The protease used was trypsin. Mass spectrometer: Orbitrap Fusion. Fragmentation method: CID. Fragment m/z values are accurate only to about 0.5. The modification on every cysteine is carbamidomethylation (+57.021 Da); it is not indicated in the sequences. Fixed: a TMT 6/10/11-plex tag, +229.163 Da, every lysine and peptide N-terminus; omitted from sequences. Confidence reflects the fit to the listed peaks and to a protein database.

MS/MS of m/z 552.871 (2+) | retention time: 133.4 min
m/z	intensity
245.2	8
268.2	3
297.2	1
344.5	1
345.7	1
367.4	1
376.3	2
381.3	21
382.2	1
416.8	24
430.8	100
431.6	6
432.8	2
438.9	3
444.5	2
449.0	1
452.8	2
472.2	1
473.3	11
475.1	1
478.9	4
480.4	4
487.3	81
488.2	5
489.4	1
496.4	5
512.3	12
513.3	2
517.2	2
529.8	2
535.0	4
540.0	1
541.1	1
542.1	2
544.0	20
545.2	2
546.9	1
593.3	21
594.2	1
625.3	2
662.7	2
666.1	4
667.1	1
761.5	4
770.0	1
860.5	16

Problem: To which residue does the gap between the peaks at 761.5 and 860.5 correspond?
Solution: Here the gap is 99.0, a match for valine (V) with its residue mass of 99.1.

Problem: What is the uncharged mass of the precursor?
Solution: Using (m/z − 1.00728) × 2, the mass is 1103.727 Da.

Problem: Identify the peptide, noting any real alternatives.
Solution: LHLPAVLL
Assignment confidence: near certain, 99%

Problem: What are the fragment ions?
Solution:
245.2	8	y2+
268.2	3	?
297.2	1	?
344.5	1	?
345.7	1	?
367.4	1	?
376.3	2	?
381.3	21	b5++
382.2	1	?
416.8	24	?
430.8	100	b6++
431.6	6	?
432.8	2	?
438.9	3	?
444.5	2	?
449.0	1	?
452.8	2	?
472.2	1	?
473.3	11	?
475.1	1	?
478.9	4	?
480.4	4	b2+
487.3	81	b7++
488.2	5	?
489.4	1	?
496.4	5	?
512.3	12	y5+
513.3	2	y5+ iso1
517.2	2	?
529.8	2	?
535.0	4	?
540.0	1	?
541.1	1	?
542.1	2	?
544.0	20	p-H2O++
545.2	2	?
546.9	1	?
593.3	21	b3+
594.2	1	b3+ iso1
625.3	2	?
662.7	2	?
666.1	4	?
667.1	1	?
761.5	4	b5+
770.0	1	?
860.5	16	b6+

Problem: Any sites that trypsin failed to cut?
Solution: There are none.

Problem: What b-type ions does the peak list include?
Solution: b2, b3, b5, b6 and b7.

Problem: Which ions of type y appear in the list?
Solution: y2 and y5.